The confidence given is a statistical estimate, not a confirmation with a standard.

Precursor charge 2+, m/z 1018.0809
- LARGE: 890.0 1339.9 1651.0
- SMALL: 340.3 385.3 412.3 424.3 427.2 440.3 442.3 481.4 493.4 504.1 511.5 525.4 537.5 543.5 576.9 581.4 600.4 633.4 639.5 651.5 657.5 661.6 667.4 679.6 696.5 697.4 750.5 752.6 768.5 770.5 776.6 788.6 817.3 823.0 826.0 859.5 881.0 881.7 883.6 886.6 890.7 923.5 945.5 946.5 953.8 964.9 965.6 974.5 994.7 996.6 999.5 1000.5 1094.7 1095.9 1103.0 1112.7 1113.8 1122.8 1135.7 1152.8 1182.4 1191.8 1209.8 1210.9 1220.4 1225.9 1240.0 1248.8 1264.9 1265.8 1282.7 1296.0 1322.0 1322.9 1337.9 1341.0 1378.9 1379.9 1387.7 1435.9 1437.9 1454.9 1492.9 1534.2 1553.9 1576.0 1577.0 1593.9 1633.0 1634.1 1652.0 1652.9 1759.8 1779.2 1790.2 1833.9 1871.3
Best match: [Carbamidomethyl]-AQKPVDNITQIIGGTPVVK (very likely)
Monoisotopic mass: 2034.1473 Da
Mass error: -0.0 ppm
Share of listed intensity explained: 71%
Backbone bonds with an ion: 13 of 18
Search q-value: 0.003
Protein match: Cysteine synthase (cysK, P63870)
Taxon: Staphylococcus aureus
Order not fixed by the main ion series: A1-Q2, P4-V5, T9-Q10, P16-V17, V18-K19
Assignments:
| m/z | ion |
|---|---|
| 1651.0 | y16 |
| 1339.9 | y13 |
| 890.0 | y17^2 |
| 1112.7 | y11 |
| 657.5 | y7 |
| 770.5 | y8 |
| 1454.9 | y14 |
| 696.5 | b6 |
| 1378.9 | b12 |
| 1633.0 | y16-18 |
| 442.3 | y4 |
| 1652.0 | y16 13C |
| 883.6 | y9 |
| 1593.9 | b15 |
| 994.7 | y10-17 |
| 886.6 | b17-18^2 |
| 1779.2 | y17 |
| 923.5 | b8 |
| 1265.8 | b11 |
| 1225.9 | y12 |
| 1152.8 | b10 |
| 1341.0 | y13 13C |
| 1435.9 | b13 |
| 996.6 | a9 |
| 826.0 | y16^2 |
| 1094.7 | y11-18 |
| 600.4 | y6 |
| 385.3 | b3 |
| 752.6 | y8-18 |
| 1379.9 | b12 13C |
| 1790.2 | b17 |
| 639.5 | y7-18 |
| 1576.0 | b15-18 |
| 1135.7 | b10-17 |
| 543.5 | y5 |
| 679.6 | b6-17 |
| 1492.9 | b14 |
| 697.4 | b6 13C |
| 1322.0 | y13-18 |
| 1113.8 | y11 13C |
| 1248.8 | b11-17 |
| 1634.1 | y16-18 13C |
| 581.4 | b5 |

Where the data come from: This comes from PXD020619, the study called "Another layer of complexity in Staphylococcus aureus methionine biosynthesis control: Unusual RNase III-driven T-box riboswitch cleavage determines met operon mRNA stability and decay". The sample comes from Staphylococcus aureus subsp. aureus str. Newman. Experimental condition: strain: Newman; material: cells; medium: chemically defined medium without methionine; treatment: methionine addition after methionine deprivation; dose: 10 mM methionine. Proteins were subjected to digestion with trypsin. The fragment scans are low resolution (about ±0.5 m/z).